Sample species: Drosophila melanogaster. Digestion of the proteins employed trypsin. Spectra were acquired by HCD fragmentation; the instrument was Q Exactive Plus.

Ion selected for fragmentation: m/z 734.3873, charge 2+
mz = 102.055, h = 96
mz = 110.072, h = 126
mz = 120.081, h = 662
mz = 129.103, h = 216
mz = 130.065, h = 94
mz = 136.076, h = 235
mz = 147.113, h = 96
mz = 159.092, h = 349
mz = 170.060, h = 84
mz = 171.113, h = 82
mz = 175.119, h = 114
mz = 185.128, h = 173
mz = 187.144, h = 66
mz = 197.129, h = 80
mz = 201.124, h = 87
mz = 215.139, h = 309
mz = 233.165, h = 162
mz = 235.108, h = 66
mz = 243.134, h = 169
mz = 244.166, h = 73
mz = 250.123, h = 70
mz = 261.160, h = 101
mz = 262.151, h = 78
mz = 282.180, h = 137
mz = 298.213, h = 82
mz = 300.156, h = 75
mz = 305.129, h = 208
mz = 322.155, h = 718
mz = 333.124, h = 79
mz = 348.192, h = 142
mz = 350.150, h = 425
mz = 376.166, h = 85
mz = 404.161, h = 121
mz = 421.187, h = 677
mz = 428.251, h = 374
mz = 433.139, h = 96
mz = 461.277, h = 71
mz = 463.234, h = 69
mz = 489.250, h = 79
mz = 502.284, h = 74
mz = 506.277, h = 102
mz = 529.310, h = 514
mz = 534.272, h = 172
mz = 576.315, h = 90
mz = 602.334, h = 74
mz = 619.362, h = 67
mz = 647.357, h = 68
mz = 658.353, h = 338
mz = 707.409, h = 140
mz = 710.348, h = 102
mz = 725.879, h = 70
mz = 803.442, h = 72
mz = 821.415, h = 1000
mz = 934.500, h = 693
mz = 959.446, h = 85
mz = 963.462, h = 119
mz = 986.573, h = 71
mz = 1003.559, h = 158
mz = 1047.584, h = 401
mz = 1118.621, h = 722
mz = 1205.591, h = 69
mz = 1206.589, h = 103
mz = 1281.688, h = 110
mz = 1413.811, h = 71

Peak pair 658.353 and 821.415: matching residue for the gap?
It works out to 163.062, which fits tyrosine (Y) (residue mass 163.063).

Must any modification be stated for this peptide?
No.

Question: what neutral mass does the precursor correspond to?
First m/z − 1.00728, then × 2: 1466.760 Da.

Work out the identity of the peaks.
m/z 102.06: immonium E
m/z 136.08: immonium Y
m/z 159.09: immonium W
m/z 171.11: int AV
m/z 175.12: y1+
m/z 185.13: int AL
m/z 235.11: int YA
m/z 262.15: y2+
m/z 298.21: int ALL
m/z 322.16: a2+
m/z 348.19: int YAL
m/z 350.15: b2+
m/z 421.19: b3+
m/z 461.28: int YALL
m/z 506.28: a4+
m/z 529.31: y5+
m/z 534.27: b4+
m/z 619.36: a5+
m/z 647.36: b5+
m/z 658.35: y6+
m/z 725.88: precursor-NH3++
m/z 821.42: y7+
m/z 934.50: y8+
m/z 1047.58: y9+
m/z 1118.62: y10+
m/z 1281.69: y11+

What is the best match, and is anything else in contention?
WYALLYEPAVSR
Reliability: confident

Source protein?
GH01794p (Rcd5, Q9VZJ3), residues 287 to 298.

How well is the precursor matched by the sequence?
The theoretical value, m/z 734.3852, yields a relative error of +2.9 ppm.

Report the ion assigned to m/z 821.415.
You are looking at y7+ at m/z 821.415, which corresponds to the last 7 residues (YEPAVSR), charge 1+.